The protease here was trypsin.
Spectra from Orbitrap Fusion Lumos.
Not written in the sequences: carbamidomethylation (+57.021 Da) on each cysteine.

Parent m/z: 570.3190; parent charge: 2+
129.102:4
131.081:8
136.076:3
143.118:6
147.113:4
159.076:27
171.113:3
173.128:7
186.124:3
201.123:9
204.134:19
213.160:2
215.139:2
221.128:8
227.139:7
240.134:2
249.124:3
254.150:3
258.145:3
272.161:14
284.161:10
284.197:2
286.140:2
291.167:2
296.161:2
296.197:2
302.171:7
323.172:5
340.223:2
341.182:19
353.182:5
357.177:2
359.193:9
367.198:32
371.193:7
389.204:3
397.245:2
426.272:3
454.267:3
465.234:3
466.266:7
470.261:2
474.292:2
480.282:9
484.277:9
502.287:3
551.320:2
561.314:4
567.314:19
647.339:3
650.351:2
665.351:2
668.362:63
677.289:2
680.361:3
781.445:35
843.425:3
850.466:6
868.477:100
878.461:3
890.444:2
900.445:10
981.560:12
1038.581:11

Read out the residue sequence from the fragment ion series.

A precursor at m/z 570.3190 with charge 2+ means a neutral mass of 1138.623 Da.

y series | from C-terminus | start H2O + H+ (19.018):
y1 147.113: +128.095 = K
y2 204.134: +57.021 = G
y3 367.198: +163.064 = Y
y4 480.282: +113.084 = L/I
y5 567.314: +87.032 = S
y6 668.362: +101.048 = T
y7 781.445: +113.083 = L/I
y8 868.477: +87.032 = S
y9 981.560: +113.083 = L/I
y10 1038.581: +57.021 = G
Step from the final y ion to the whole peptide (MH+): 101.05 = T

b series from the N-terminal end, starting value H+ (1.007):
b2 159.076: +158.069 = possibly A + S, or G + T (order not shown)
b3 272.161: +113.085 = L/I
b4 359.193: +87.032 = S

TGLSITSLYGK, calculated mass 1138.623 Da, is the peptide that was matched. Telling L from I takes more than these masses.

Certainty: 99%
Marked peaks:
129.102,y1-H2O
131.081,a2
136.076,Y immonium
143.118,int. GL-CO
147.113,y1
159.076,b2
171.113,int. GL
173.128,int. LS-CO
186.124,y2-H2O
201.123,int. LS
204.134,y2
215.139,int. IT
240.134,int. GLS-H2O
254.150,b3-H2O
258.145,int. GLS
272.161,b3
284.161,y5++
302.171,int. SIT
341.182,b4-H2O
359.193,b4
367.198,y3
389.204,int. SITS
454.267,b5-H2O
465.234,int. TSLY
480.282,y4
561.314,prec-H2O++
567.314,y5
650.351,y6-H2O
668.362,y6
781.445,y7
850.466,y8-H2O
868.477,y8
981.560,y9
1038.581,y10
Likely also present: AGLGYEFLSGK, charge 2, m/z 571.30; its peaks: y3 291.167, y5 551.320, y6 680.361, y7 843.425, y8 900.445